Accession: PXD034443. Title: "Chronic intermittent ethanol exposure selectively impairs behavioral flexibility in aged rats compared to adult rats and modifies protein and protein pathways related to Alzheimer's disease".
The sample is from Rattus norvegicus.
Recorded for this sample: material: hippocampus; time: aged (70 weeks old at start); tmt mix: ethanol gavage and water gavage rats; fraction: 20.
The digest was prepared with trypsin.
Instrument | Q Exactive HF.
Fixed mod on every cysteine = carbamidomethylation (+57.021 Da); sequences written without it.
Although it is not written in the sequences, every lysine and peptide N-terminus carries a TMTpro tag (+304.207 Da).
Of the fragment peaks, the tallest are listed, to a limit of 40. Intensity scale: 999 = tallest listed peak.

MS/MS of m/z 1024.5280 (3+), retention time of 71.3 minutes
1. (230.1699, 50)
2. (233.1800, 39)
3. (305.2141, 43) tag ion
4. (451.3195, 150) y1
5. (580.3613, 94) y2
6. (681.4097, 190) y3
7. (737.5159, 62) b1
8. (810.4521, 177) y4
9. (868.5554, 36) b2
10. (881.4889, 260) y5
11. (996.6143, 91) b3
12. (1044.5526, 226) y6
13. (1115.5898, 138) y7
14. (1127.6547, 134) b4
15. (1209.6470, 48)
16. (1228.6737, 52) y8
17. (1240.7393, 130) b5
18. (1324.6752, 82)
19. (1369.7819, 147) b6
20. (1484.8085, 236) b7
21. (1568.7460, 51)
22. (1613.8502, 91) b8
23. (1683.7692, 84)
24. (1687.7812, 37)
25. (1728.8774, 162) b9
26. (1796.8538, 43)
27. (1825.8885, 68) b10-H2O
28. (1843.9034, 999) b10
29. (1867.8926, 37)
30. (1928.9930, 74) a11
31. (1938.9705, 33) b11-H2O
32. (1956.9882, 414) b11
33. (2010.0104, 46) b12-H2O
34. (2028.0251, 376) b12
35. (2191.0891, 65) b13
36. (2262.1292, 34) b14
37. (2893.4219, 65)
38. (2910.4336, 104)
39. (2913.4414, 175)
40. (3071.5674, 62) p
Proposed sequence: KMQMLEDEDDLAYAETEK, 0.99
Share of listed intensity explained: 85% | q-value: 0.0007 | Protein match: Cytoplasmic dynein 1 heavy chain 1 (Dync1h1, P38650) | Termini: one end was not made by the enzyme | Residues whose order the peaks leave open: none